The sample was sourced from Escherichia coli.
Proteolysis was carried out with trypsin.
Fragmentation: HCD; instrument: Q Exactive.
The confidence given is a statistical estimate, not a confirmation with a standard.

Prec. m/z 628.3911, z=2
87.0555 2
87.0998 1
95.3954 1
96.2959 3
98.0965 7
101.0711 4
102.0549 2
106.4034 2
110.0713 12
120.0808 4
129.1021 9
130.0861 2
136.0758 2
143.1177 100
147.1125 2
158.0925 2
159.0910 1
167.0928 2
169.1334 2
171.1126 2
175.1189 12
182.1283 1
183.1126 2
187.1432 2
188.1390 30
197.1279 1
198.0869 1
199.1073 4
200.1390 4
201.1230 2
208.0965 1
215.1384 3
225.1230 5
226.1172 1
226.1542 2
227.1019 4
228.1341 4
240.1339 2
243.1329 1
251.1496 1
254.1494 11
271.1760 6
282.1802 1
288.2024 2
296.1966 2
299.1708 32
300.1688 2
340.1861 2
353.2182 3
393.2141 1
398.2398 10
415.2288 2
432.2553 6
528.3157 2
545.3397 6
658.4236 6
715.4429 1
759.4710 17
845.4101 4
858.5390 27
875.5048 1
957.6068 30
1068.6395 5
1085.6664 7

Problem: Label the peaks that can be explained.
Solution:
  101.0711 imm(Q)
  143.1177 a1+
  158.0925 y1-NH3+
  171.1126 b1+
  175.1189 y1+
  183.1126 internal VT-H2O
  187.1432 internal TL-CO
  197.1279 internal TL-H2O
  200.1390 internal QV-CO
  201.1230 internal VT
  215.1384 internal TL
  228.1341 internal QV
  271.1760 a2+
  288.2024 y2+
  299.1708 b2+
  398.2398 b3+
  415.2288 y4-NH3+
  432.2553 y4+
  528.3157 y5-NH3+
  545.3397 y5+
  658.4236 y6+
  759.4710 y7+
  858.5390 y8+
  957.6068 y9+
  1068.6395 y10-NH3+
  1085.6664 y10+

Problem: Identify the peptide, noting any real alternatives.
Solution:
1) (cam)-LQVVTLLGSLR, probability 0.90

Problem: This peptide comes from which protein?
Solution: Quinone reductase (chrR, P0AGE7), residues 5 to 15.

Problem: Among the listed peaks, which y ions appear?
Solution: y1, y2, y4, y5, y6, y7, y8, y9 and y10.

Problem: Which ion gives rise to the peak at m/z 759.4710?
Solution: m/z: 759.4710 | Ion: y7+ | Description: the last 7 residues (TLLGSLR), charge 1+

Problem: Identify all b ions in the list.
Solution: b1, b2 and b3.